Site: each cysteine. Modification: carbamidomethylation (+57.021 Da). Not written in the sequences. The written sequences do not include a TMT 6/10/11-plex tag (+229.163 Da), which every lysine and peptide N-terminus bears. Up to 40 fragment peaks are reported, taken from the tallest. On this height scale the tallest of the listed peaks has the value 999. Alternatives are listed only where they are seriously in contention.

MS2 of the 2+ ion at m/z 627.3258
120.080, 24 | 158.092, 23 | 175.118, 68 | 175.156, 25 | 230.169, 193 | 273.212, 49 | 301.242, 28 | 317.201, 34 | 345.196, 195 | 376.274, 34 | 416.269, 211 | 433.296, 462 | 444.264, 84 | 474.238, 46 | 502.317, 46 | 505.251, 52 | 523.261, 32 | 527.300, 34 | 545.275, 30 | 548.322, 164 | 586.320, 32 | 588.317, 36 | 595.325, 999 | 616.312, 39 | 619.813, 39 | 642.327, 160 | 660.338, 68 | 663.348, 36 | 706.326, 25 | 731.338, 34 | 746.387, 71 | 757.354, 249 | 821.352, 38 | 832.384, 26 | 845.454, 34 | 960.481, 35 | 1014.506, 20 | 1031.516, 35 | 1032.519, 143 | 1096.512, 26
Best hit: DVM[Oxidation]DN[Deamidated]GK
Confidence: 99%
Modifications: oxidation on M3 and deamidation on N5; Calculated mass: 1252.6375 Da; Bonds covered: 6 of 6; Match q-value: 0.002; Protein's organism: Chlamydomonas reinhardtii; Residues the ladder does not order: none
Interpreted peaks: 376.274 is y1; 433.296 is y2; 548.322 is y3; 663.348 is y4; 345.196 is b1; 444.264 is b2; 706.326 is b4; 821.352 is b5; 746.387 is y5-CH4SO; 845.454 is y6-CH4SO; 527.300 is b3-CH4SO; 642.327 is b4-CH4SO; 757.354 is b5-CH4SO; 317.201 is a1; 416.269 is a2; 595.325 is precursor-CH4SO^2+; 230.169 is whole tag

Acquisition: The sample analysed here came from Chlamydomonas reinhardtii. Sample conditions: method: TMT 6-plex, Q Exactive Plus. The protease used was trypsin. Precursor fragmentation: HCD.